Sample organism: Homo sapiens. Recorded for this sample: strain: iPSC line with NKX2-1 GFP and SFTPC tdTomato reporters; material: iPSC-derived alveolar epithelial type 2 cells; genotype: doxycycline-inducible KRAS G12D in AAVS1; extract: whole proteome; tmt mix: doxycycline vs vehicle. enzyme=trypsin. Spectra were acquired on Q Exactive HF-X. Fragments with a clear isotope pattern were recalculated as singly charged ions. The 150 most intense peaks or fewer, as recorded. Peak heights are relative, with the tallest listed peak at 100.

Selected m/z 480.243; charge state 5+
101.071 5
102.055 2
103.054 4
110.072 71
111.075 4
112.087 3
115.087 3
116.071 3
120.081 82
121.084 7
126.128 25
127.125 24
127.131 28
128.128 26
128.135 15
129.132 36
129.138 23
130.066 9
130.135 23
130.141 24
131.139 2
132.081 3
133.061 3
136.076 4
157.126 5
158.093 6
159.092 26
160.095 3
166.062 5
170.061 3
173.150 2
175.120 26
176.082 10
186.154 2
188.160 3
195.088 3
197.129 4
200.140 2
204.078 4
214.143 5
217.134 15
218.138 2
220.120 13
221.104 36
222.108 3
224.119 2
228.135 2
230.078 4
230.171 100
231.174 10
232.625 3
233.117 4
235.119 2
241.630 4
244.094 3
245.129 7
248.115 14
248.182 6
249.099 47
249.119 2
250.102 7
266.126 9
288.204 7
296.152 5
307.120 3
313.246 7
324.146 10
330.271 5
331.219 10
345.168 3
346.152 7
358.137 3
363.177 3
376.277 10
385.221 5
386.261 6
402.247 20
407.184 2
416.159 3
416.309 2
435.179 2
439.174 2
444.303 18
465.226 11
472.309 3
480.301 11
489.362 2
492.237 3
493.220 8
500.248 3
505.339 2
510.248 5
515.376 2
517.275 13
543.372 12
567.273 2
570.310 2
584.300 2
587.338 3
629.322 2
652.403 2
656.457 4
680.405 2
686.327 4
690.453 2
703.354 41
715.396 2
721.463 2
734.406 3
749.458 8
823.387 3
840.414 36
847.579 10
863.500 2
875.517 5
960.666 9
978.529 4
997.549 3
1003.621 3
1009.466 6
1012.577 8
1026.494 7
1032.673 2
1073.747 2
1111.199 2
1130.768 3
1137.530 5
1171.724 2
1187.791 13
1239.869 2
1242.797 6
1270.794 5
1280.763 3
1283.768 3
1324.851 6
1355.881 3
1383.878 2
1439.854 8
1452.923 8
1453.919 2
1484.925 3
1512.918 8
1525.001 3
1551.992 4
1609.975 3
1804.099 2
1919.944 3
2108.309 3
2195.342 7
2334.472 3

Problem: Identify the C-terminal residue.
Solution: R, arginine.

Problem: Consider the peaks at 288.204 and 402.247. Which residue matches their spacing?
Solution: A difference of 114.043 is observed; it matches asparagine (N), residue mass 114.043.

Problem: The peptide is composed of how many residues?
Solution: 16 residues.

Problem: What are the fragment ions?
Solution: 175.12 -> y1; 288.20 -> y2; 402.25 -> y3; 517.28 -> y4; 703.35 -> y5; 840.41 -> y6; 1026.49 -> y7; 266.13 -> b2; 363.18 -> b3; 510.25 -> b4; 158.09 -> y1-17; 385.22 -> y3-17; 500.25 -> y4-17; 686.33 -> y5-17; 823.39 -> y6-17; 1009.47 -> y7-17; 1137.53 -> y8-17; 248.12 -> b2-18; 249.10 -> b2-17; 345.17 -> b3-18; 346.15 -> b3-17; 492.24 -> b4-18; 493.22 -> b4-17; 997.55 -> b6-17; 101.07 -> a1; 200.14 -> NI-28 internal; 217.13 -> PF-28 internal; 228.14 -> NI internal; 230.08 -> ND internal; 235.12 -> HP internal; 244.09 -> DQ internal; 245.13 -> PF internal; 296.15 -> WH-28 internal; 324.15 -> WH internal; 358.14 -> NDQ internal; 416.16 -> WDN internal; 439.17 -> HWD internal; 472.31 -> K(+229.16)N internal; 505.34 -> FK(+229.16) internal; 587.34 -> K(+229.16)ND internal; 652.40 -> FFK(+229.16) internal; 715.40 -> K(+229.16)NDQ internal; 734.41 -> FK(+229.16)ND internal; 749.46 -> PFFK(+229.16) internal; 863.50 -> PFFK(+229.16)N internal; 978.53 -> PFFK(+229.16)ND internal; 110.07 -> H immonium; 112.09 -> R-17 immonium; 120.08 -> F immonium; 159.09 -> W immonium; 230.17 -> tag ion; 126.13 -> reporter; 127.13 -> reporter; 127.13 -> reporter; 128.13 -> reporter; 128.14 -> reporter; 129.13 -> reporter; 129.14 -> reporter; 130.14 -> reporter; 130.14 -> reporter; 131.14 -> reporter; 111.08 -> H immonium M+1; 121.08 -> F immonium M+1; 160.10 -> W immonium M+1; 218.14 -> PF-28 internal M+1; 231.17 -> tag ion M+1; 249.12 -> b2-18 M+1; 250.10 -> b2-17 M+1

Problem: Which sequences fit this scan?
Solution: QHPFFK(+229.16)NDQWHWDNIR (confidence 99%)

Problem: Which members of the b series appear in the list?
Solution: b2, b3 and b4.

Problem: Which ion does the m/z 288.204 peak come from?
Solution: For m/z 288.204, the assignment is y2: the last 2 residues (IR), charge 1+.